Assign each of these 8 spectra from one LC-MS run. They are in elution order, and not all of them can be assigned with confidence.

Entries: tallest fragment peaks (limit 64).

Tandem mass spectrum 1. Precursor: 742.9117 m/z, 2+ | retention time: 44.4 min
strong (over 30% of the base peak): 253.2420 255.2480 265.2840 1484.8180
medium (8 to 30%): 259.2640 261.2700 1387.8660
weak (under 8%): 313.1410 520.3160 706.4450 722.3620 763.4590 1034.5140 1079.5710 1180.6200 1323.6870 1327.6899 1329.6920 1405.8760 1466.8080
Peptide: [TMTpro]-TNSDGPSAK[TMTpro]
Assignment confidence: 90%
Other contenders: none close
PTMs: a TMTpro tag on the N-terminus and a TMTpro tag on K9; Molecular formula: C50[13C]14H107N13[15N]4O22; Precursor neutral mass: 1483.809 Da
Explained peaks:
y(4)	706.4450
y(5)	763.4590
y(8)	1079.5710
b(4)	722.3620
b(8)	1034.5140
parent	1484.8180

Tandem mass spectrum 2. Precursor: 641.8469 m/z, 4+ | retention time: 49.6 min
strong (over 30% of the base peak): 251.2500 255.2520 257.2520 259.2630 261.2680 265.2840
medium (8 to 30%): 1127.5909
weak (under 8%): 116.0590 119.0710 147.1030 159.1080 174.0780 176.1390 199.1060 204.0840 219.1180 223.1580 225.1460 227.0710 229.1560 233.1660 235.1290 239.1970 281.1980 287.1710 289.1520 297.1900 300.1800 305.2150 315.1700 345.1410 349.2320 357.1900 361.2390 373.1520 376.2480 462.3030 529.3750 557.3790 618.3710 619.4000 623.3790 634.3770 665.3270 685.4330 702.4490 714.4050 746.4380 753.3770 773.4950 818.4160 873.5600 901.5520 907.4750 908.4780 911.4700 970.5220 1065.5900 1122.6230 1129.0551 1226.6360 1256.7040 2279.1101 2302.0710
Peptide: [TMTpro]-RLQAQPEGAEDGTEGGGK[TMTpro]R
Assignment confidence: 90%
Other contenders: none close
PTMs: a TMTpro tag on the N-terminus and a TMTpro tag on K18; Molecular formula: C94[13C]14H180N30[15N]4O37; Precursor neutral mass: 2563.358 Da
Explained peaks:
y(4)^2+	361.2390
y(8)	1065.5900
b(3)	702.4490
b(4)	773.4950
b(5)	901.5520
b(2)-NH3	557.3790
b(3)-NH3	685.4330
a(5)	873.5600
tag ion	305.2150

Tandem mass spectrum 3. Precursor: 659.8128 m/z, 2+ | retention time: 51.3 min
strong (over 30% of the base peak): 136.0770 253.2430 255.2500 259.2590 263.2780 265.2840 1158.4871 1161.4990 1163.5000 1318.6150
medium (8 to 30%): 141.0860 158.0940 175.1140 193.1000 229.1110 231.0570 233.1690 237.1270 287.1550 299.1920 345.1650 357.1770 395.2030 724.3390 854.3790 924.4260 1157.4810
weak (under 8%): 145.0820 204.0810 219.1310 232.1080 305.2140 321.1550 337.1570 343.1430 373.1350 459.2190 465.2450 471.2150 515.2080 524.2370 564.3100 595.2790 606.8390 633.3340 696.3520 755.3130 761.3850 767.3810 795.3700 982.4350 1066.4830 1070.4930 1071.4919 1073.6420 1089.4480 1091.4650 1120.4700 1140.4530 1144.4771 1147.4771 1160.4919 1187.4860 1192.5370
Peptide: [TMTpro]-C[Carbamidomethyl]VC[Carbamidomethyl]AEGYR
Assignment confidence: 90%
Other contenders: none close
PTMs: a TMTpro tag on the N-terminus, carbamidomethylation on C1 and carbamidomethylation on C3; Molecular formula: C48[13C]7H88N14[15N]2O17S2; Precursor neutral mass: 1317.611 Da
Explained peaks:
y(3)	395.2030
y(4)	524.2370
y(5)	595.2790
y(6)	755.3130
y(7)	854.3790
b(1)	465.2450
b(2)	564.3100
b(3)	724.3390
b(4)	795.3700
b(5)	924.4260
y(1)-NH3	158.0940
y(2)-NH3	321.1550
a(3)	696.3520
a(4)	767.3810
parent	1318.6150
imm(Y)	136.0770
tag ion	305.2140

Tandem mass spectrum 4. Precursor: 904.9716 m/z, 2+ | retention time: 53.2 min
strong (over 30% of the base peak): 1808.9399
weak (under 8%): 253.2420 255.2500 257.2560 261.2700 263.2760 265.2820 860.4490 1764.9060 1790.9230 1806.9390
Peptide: [TMTpro]-SQTGVGDQTIQNTR
Assignment confidence: 60%
Other contenders: anything else 40%
Precursor neutral mass: 1807.929 Da
Explained peaks:
y(7)	860.4490
parent	1808.9399

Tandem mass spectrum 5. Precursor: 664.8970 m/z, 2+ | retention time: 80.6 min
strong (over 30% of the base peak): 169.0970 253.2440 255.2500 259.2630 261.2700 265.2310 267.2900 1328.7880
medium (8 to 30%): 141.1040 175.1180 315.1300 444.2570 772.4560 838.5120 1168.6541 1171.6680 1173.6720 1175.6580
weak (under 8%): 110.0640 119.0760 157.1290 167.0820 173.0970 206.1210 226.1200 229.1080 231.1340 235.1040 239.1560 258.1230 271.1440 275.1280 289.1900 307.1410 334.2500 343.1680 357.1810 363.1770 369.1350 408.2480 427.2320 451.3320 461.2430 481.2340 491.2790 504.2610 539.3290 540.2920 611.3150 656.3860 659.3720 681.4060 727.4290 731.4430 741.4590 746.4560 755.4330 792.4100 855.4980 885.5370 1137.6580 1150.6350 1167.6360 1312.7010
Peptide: [TMTpro]-GEPAIIPATR
Assignment confidence: 90%
Other contenders: none close
PTMs: a TMTpro tag on the N-terminus; Molecular formula: C53[13C]7H102N14[15N]2O17; Precursor neutral mass: 1327.779 Da
Explained peaks:
y(1)	175.1180
y(4)	444.2570
y(7)	741.4590
y(8)	838.5120
b(2)	491.2790
b(4)	659.3720
b(5)	772.4560
b(6)	885.5370
y(4)-NH3	427.2320
y(5)-H2O	539.3290
parent-NH3^2+	656.3860
parent	1328.7880

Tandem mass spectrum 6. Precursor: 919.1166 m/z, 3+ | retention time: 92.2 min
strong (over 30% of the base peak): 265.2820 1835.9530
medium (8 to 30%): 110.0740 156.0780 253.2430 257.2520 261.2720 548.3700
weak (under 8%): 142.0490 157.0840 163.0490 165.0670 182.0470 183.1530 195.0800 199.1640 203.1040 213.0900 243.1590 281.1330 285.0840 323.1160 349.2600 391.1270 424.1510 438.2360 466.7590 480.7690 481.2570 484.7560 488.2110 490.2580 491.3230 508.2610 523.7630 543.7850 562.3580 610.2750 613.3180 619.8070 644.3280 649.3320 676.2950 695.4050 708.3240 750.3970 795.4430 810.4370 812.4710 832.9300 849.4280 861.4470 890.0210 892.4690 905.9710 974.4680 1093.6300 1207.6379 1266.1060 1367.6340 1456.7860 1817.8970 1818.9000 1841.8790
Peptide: [TMTpro]-SVASNQSEMEYSSLQDM[Oxidation]PK[TMTpro]
Assignment confidence: 90%
Other contenders: none close
PTMs: a TMTpro tag on the N-terminus, oxidation on M17 and a TMTpro tag on K19; Molecular formula: C103[13C]14H189N25[15N]4O42S2; Precursor neutral mass: 2754.328 Da
Explained peaks:
y(2)	548.3700
y(3)	695.4050
y(4)	810.4370
y(8)^2+	613.3180
b(2)	491.3230
b(3)	562.3580
b(10)	1367.6340
y(8)-H2O	1207.6379

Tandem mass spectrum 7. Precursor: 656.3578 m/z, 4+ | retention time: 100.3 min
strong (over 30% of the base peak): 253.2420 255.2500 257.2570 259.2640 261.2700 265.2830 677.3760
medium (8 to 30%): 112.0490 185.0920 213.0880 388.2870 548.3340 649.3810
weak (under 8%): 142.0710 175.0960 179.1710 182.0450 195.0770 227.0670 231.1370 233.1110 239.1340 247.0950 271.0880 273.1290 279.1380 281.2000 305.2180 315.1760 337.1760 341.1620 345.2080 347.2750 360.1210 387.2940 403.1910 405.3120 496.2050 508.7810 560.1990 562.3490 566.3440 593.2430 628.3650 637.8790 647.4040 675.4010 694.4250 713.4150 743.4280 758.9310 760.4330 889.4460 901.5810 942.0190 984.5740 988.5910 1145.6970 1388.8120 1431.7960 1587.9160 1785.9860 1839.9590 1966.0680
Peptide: [Acetyl]-SDK[TMTpro]PNM[Oxidation]AEIEK[TMTpro]FDK[TMTpro]
Assignment confidence: 90%
Other contenders: none close
PTMs: acetylation on the N-terminus, a TMTpro tag on K3, oxidation on M6, a TMTpro tag on K11 and a TMTpro tag on K14; Molecular formula: C97[13C]21H191N21[15N]6O36S; Precursor neutral mass: 2621.402 Da
Explained peaks:
y(2)	566.3440
y(3)	713.4150
y(4)	1145.6970
y(5)^2+	637.8790
y(6)^2+	694.4250
y(8)	1587.9160
b(3)	677.3760
y(2)-H2O	548.3340
b(2)-H2O	227.0670
a(3)	649.3810

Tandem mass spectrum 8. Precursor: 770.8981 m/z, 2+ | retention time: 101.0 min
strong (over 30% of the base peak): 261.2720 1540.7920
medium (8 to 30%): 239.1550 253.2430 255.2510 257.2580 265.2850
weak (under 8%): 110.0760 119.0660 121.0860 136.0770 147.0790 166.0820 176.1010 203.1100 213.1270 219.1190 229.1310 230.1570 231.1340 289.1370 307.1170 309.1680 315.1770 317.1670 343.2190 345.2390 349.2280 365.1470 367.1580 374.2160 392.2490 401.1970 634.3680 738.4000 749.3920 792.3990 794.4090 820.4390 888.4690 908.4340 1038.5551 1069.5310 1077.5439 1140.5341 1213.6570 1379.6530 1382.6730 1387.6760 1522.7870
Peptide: [TMTpro]-SLEDAFAEAQR
Assignment confidence: 90%
Other contenders: none close
PTMs: a TMTpro tag on the N-terminus; Molecular formula: C60[13C]7H106N16[15N]2O23; Precursor neutral mass: 1539.782 Da
Explained peaks:
y(3)	374.2160
y(7)	792.3990
b(1)	392.2490
b(3)	634.3680
b(4)	749.3920
b(5)	820.4390
b(7)	1038.5551
parent	1540.7920

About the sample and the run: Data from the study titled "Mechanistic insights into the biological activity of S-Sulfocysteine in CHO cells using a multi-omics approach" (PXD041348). The sample material stems from Cricetulus griseus. Recorded for this sample: run type: fraction series; strain: CHO-K1 GS; material: cells; extract: tryptic peptides, high pH reversed-phase fraction; fraction: fraction 2. The proteins underwent trypsin digestion. Spectrometer: timsTOF Pro.